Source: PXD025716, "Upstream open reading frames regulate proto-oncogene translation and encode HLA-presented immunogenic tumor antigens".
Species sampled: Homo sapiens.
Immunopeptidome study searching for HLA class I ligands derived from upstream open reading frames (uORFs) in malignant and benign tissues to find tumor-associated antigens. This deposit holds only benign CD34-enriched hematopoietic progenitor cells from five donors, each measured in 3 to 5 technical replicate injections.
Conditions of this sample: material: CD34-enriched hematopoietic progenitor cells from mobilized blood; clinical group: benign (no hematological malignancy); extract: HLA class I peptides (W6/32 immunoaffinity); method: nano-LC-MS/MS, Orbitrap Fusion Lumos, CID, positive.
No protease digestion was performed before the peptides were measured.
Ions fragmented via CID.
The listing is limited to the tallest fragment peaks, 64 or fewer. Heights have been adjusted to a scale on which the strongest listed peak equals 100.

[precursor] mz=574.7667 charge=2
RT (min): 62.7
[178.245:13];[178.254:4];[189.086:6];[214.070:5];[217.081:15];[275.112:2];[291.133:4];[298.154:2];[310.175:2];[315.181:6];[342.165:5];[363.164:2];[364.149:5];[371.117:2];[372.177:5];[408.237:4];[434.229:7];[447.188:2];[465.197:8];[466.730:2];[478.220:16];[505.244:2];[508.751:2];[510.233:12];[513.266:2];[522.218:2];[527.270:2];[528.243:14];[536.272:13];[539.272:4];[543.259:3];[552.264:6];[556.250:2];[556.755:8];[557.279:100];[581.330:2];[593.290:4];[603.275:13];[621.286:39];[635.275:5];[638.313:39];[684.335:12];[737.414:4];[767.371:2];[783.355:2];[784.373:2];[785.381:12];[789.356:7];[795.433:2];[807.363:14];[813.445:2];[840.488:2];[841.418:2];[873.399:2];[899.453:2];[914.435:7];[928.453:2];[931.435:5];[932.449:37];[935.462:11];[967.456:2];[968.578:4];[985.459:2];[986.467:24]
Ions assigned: 528.24 = y5, 785.38 = y8, 932.45 = y9, 217.08 = b2, 364.15 = b3, 621.29 = b6, 510.23 = y5-H2O, 767.37 = y8-H2O, 914.44 = y9-H2O, 603.28 = b6-H2O, 807.36 = b8-H2O, 189.09 = a2, 593.29 = a6, 363.16 = internal-SAGF
Proposed peptide: ESFVSAGFASF
Assignment confidence: 0.90
Close rivals: -
Calculated monoisotopic mass: 1147.5186 Da; Precursor error: +0.2 ppm; Intensity explained: 33%; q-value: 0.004; Protein's organism: Homo sapiens; Residues whose order the peaks leave open: E1-S2, V4-A6, G7-F11